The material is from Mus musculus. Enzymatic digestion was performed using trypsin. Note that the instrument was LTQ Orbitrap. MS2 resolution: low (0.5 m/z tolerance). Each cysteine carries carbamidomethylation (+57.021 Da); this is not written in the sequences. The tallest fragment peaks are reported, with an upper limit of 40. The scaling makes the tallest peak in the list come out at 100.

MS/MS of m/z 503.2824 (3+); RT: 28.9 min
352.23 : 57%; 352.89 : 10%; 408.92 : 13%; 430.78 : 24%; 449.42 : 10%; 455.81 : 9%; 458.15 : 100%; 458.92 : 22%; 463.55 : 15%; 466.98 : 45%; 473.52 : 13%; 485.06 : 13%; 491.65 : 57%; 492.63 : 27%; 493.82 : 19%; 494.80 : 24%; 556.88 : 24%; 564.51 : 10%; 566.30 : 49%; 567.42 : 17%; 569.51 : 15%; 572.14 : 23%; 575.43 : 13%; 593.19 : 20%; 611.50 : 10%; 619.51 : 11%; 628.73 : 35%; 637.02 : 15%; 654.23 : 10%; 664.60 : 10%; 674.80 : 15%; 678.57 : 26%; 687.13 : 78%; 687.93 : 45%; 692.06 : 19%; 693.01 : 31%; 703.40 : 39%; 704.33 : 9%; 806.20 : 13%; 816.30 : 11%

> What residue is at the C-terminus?
Lysine [K].

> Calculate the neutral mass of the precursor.
The value is 1506.825 Da, the product of (m/z − 1.00728) and 3.

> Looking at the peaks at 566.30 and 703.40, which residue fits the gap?
Peak-to-peak difference 137.10; matches histidine (H), residue mass 137.06.

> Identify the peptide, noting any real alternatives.
#1 K[Label:13C(6)]TQNDVLHAENVK[Label:13C(6)] (confidence 99%)

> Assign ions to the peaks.
ion	m/z
y6++	352.23
y7++	408.92
y8++	458.15
y5	566.30
y5 13C	567.42
b5	593.19
b11++	628.73
y11++	637.02
b12++ or y12-H2O++	678.57
y12++	687.13
y6	703.40
y6 13C	704.33
y7	816.30